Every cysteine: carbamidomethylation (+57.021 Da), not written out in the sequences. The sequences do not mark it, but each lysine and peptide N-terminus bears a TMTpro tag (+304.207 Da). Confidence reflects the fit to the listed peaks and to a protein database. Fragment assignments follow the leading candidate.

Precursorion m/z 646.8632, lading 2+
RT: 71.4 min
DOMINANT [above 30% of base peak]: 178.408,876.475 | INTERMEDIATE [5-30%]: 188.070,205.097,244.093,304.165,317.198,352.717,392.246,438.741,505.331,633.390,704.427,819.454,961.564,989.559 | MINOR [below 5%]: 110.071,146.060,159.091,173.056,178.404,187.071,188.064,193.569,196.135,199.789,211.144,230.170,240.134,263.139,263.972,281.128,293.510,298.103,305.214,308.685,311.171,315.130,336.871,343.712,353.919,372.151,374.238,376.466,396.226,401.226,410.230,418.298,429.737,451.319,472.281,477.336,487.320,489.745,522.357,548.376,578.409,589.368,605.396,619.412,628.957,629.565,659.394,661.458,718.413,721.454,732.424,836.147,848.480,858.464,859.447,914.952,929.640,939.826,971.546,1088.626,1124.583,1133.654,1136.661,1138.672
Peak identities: imm(W) 159.091 | internal DG 173.056 | internal AD 187.071 | y1 205.097 | internal ADG 244.093 | y2 304.165 | whole tag 305.214 | internal QAD 315.130 | internal QADG 372.151 | b1 392.246 | a2 477.336 | b2-18 487.320 | b2 505.331 | a3 605.396 | b3 633.390 | b4 704.427 | b5 819.454 | a6 848.480 | b6-18 858.464 | b6-17 859.447 | b6 876.475 | a7 961.564 | b7-18 971.546 | b7 989.559 | b8 1088.626
Best hit: SIQADGLVW (prob. 99%)
Mods: only the fixed ones
Chemical formula: C53[13C]7H94N12[15N]2O17
Mass error: +1.7 ppm
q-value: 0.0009
From protein: Elongation factor 1-beta (EEF1B2, P24534)
Residues: 164-172
Residues whose order the peaks leave open: none

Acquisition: Species sampled: Homo sapiens. Sample details: strain: HCT116; material: cell lysate; extract: soluble fraction after 48-58 °C heat gradient; multiplexed treatments: water control, O-acetyl-ADP-ribose, ADP-ribose, nicotinamide, NAD, AMP (1 mM each). Digest: trypsin. Run on Orbitrap Fusion Lumos, fragmented with HCD.